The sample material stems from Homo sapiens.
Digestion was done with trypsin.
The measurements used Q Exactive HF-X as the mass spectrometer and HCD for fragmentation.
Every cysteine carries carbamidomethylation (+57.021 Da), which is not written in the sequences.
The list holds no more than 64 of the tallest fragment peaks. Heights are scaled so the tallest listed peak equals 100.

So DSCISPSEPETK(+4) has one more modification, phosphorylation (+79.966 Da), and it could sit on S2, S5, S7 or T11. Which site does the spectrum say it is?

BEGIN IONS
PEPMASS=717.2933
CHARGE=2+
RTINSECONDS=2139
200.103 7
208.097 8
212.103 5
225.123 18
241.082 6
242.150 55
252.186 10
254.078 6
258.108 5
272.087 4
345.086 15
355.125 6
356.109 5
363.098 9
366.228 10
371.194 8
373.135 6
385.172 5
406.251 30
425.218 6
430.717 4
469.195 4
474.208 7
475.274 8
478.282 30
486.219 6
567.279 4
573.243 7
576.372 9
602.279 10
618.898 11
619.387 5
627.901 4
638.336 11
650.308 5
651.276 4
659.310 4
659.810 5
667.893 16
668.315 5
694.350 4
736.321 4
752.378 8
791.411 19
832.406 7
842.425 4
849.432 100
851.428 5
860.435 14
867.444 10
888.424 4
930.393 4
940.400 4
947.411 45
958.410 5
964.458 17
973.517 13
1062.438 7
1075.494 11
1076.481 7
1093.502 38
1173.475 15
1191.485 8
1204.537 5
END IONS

It is S5, and not S7, that fits y6 at 694.350 and y7 at 791.411. With the modification on S5 there is a fit to b3 at 363.098 and y8 at 958.410; with it on S2 there is not. Ion(s) y2 at 252.186, y4 at 478.282 and y7 at 791.411: match for S5, no match for T11. S5 carries the modification: DSCIS(ph)PSEPETK(+4).

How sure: very strong
Ion assignments: {"y2": 252.186, "b3-H2O": 345.086, "b3": 363.098, "y8-H3PO4²⁺": 430.717, "y4": 478.282, "y10-H3PO4²⁺": 567.279, "y6": 694.350, "y7": 791.411, "y8-H3PO4": 860.435, "y8-H2O": 940.400, "y8": 958.410, "y9-H3PO4": 973.517}